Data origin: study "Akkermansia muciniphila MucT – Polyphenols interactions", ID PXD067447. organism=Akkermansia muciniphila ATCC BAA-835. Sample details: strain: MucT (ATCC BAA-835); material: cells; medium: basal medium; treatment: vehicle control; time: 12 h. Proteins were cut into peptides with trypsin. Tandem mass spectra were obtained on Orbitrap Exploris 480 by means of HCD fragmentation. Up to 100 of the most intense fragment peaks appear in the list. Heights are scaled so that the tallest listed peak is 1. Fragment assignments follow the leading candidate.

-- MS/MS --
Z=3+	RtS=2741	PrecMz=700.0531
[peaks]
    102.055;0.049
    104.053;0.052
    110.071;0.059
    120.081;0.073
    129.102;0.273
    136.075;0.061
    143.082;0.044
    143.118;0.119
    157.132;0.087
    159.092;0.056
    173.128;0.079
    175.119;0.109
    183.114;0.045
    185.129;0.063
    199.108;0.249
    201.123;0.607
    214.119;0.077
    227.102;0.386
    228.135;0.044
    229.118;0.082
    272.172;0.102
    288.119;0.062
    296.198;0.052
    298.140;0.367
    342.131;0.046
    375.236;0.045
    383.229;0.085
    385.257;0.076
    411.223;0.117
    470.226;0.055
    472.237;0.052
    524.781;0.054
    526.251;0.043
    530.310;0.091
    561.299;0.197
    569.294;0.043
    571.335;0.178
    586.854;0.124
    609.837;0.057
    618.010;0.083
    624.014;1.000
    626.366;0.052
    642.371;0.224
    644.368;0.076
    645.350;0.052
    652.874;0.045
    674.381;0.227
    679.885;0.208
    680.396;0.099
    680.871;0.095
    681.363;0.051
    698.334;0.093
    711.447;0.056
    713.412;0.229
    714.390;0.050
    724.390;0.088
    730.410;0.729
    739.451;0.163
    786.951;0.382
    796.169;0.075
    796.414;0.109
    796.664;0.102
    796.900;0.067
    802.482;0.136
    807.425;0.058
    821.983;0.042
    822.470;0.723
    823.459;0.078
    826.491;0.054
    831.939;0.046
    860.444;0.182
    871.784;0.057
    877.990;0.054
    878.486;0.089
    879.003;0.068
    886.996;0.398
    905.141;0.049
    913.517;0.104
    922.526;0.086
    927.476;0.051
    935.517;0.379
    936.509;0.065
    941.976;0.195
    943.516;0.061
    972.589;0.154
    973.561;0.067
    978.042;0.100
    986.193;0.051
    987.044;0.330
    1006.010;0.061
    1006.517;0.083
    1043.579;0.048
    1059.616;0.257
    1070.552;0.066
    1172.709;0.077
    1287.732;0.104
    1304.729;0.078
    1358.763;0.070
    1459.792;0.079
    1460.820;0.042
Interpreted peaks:
ion	m/z
y18+++	624.014
y14++	730.410
y16++	822.470
a2	201.123
y17++	886.996
int PE	227.102
y15++	786.951
y18++	935.517
int PEA	298.140
y10	1059.616
int PE-CO	199.108
y6	674.381
y13++	679.885
y5	561.299
y9	972.589
y7	802.482
y11++	586.854
int LPEA	411.223
y1	175.119
y12	1287.732
y10++	530.310
y17-NH3++	878.486
int AI-CO	157.132
b2	229.118
y11	1172.709
y12++	644.368
y13	1358.763
int AI	185.129
int TAD	288.119
y17-H2O++	877.990
imm(E)	102.055
y3	375.236
b5	526.251
Proposed sequence: DLPEAITADISGLKLGESLR
Posterior probability: 0.99
PTMs: none
Mass error: +2.7 ppm
Source protein: Large ribosomal subunit protein bL25 (rplY, B2UL21)
Residues whose order the peaks leave open: D1-L2, G12-L13, G16-E17, S18-L19
Probably co-isolated: LREGLGIPVGIIHSSLGGSEIAAWLPR (4+), giving y2 272.172, y3 385.257, y4 571.335, b6 626.366, y5 642.371, y6 713.412, b7 739.451, y7 826.491